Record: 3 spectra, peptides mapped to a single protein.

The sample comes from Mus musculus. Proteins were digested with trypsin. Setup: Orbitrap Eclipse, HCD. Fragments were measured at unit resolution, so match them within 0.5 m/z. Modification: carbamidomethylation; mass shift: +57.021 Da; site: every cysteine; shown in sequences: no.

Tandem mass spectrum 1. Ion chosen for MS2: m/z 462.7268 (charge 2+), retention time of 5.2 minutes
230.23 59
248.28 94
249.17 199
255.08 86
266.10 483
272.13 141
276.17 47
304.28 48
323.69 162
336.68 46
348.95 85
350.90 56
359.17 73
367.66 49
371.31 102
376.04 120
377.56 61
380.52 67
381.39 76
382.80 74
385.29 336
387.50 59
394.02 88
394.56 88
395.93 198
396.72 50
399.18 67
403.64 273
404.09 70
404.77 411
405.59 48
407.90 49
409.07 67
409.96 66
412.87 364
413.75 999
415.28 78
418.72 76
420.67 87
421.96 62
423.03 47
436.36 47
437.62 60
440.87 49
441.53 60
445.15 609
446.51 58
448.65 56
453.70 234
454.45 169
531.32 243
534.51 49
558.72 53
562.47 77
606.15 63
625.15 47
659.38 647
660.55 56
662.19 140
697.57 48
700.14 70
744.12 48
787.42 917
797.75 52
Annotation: 272.13 = y(2) +PR; 371.31 = y(3) +V; 531.32 = y(4) +C; 659.38 = y(5) +Q; 787.42 = y(6) +Q; 394.56 = y(6)^2+; 266.10 = b(2) +HQ; 248.28 = b(2)-H2O; 249.17 = b(2)-NH3; 453.70 = precursor-H2O^2+; 660.55 = y(5) 13C
Proposed peptides:
#1 HQQCVPR | high

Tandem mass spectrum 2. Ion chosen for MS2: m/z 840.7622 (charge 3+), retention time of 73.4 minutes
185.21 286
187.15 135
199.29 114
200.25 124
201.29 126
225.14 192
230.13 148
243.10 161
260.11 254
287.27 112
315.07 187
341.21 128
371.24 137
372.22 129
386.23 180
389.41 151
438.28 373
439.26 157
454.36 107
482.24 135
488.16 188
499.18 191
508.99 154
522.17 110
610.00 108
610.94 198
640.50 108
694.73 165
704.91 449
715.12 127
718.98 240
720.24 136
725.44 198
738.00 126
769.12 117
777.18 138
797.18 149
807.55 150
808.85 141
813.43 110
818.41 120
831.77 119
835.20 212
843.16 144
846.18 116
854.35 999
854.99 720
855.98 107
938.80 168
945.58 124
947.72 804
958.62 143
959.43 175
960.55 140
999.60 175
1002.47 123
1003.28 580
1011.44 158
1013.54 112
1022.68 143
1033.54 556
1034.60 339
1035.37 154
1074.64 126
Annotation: 260.11 = y(2) +IK; 488.16 = y(4) +VE; 945.58 = y(8); 438.28 = y(11)^3+ +TQH; 704.91 = y(12)^2+ +P; 854.35 = y(15)^2+ +PSD; 947.72 = y(16)^2+ +W; 1011.44 = y(17)^2+ +Q; 185.21 = b(2) +LA; 386.23 = b(4) +SN; 499.18 = b(5) +L; 813.43 = b(7) +QW; 831.77 = b(15)^2+; 243.10 = y(2)-NH3; 482.24 = b(5)-NH3
Proposed peptides:
#1 LASNLQWPSDPTQHSELQVEIK | high

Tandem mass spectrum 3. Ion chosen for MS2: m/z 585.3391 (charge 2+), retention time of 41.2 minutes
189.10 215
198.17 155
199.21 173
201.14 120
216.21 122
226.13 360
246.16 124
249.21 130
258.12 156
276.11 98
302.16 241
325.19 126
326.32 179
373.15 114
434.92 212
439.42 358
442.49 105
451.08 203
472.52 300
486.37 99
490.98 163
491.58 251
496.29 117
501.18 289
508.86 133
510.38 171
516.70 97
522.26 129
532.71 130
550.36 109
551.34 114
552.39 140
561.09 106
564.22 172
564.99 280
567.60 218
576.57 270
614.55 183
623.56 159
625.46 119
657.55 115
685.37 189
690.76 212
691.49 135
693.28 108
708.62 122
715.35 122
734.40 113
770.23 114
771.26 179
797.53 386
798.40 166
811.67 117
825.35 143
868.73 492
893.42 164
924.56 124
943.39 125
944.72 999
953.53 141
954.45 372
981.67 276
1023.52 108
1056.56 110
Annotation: 246.16 = y(2) +VK; 472.52 = y(4) +LI; 797.53 = y(7) +STH; 868.73 = y(8) +A; 434.92 = y(8)^2+; 981.67 = y(9) +L; 491.58 = y(9)^2+; 189.10 = b(2) +GM; 302.16 = b(3) +L; 373.15 = b(4) +A; 924.56 = b(9); 1023.52 = b(10) +V; 576.57 = precursor-H2O^2+; 798.40 = y(7) 13C
Proposed peptides:
#1 GMLASTHLIVK | high

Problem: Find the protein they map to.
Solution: DNA topoisomerase 2-binding protein 1 (Topbp1, Q6ZQF0).